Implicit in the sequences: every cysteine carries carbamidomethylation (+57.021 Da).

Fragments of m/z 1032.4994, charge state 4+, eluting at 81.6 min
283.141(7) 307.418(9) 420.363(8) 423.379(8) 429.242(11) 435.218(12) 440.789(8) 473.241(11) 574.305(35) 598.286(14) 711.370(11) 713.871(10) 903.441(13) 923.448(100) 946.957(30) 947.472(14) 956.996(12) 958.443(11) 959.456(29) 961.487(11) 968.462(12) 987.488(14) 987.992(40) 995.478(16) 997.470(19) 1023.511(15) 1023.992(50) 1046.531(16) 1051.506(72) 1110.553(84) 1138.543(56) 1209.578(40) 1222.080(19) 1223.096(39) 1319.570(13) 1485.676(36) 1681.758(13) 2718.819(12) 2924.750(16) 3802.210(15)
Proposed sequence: GEPHGLENMELRSLELSVVEPQPVFEASGAPDIYSSNK as its M+1 isotope
Match confidence: 80%
Competing matches: GEPHGLENMELRSLELSVVEPQ(+0.98)PVFEASGAPDIYSSNK (10%)
Source protein: RE1-silencing transcription factor (REST, Q13127); Taxon: Homo sapiens; Neutral mass: 4125.968 Da (M+1 peak)
Ion assignments for the leading candidate: 435.22 is y4; 598.29 is y5; 711.37 is y6; 923.45 is y8; 1051.51 is y10; 1138.54 is y11; 1209.58 is y12; 1485.68 is y14; 903.44 is b16(2+); 946.96 is b17(2+); 1110.55 is b20(2+); 1223.10 is b22(2+); 987.49 is b18-H2O(2+); 987.99 is b18-NH3(2+); 473.24 is internal PVFE

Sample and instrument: The sample under study is from Homo sapiens. The sample: strain: U2OS; treatment: hydroxyurea; time: 24 h; extract: His10-SUMO-2 conjugate purification (denaturing). The proteins had been digested by trypsin. The experiment used HCD for fragmentation.